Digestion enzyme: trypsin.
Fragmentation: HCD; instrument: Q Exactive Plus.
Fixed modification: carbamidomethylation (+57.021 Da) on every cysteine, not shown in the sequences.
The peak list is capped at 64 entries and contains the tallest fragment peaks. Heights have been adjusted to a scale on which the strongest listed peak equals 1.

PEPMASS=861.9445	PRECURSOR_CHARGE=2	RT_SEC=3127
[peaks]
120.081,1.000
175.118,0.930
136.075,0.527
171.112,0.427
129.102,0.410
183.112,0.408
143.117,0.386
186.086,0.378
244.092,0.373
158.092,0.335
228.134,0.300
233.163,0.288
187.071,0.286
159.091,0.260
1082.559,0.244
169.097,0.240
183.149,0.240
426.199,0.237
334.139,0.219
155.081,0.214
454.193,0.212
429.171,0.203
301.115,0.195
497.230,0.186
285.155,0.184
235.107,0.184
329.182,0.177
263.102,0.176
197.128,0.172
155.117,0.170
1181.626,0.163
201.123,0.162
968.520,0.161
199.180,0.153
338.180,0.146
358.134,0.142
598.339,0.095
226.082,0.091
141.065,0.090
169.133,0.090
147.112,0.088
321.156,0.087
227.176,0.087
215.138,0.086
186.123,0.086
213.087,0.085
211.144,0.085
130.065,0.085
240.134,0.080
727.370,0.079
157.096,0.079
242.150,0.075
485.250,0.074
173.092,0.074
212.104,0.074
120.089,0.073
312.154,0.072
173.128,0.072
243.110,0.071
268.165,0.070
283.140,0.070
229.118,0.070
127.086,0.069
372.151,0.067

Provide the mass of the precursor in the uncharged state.
Evaluating 2 × (m/z − 1.00728) gives 1721.874 Da.

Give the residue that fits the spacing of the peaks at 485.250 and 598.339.
For a gap of 113.089, the match is leucine or isoleucine (L/I), with residue mass 113.084.

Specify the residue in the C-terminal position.
The residue is arginine (R).

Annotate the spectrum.
y1 +R: 175.118
y2 +Y: 338.180
y3 +F: 485.250
y4 +L: 598.339
y5 +E: 727.370
y8 +AAV: 968.520
y9 +N: 1082.559
y10 +V: 1181.626
b2 +LG: 171.112
b3 +G: 228.134
y1-NH3: 158.092
y2-NH3: 321.156
b5-NH3: 454.193
a2: 143.117
NA internal: 186.086
GE internal: 187.071
VE-CO internal: 201.123
EN-H2O internal: 226.082
VE internal: 229.118
AAV internal: 242.150
EN internal: 244.092
NAV internal: 285.155
GEN internal: 301.115
GGEN internal: 358.134
GENA internal: 372.151
F immonium: 120.081
Y immonium: 136.075

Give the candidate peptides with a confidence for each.
LGGENAVNAAVELFYR 0.99

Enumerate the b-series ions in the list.
b2 and b3.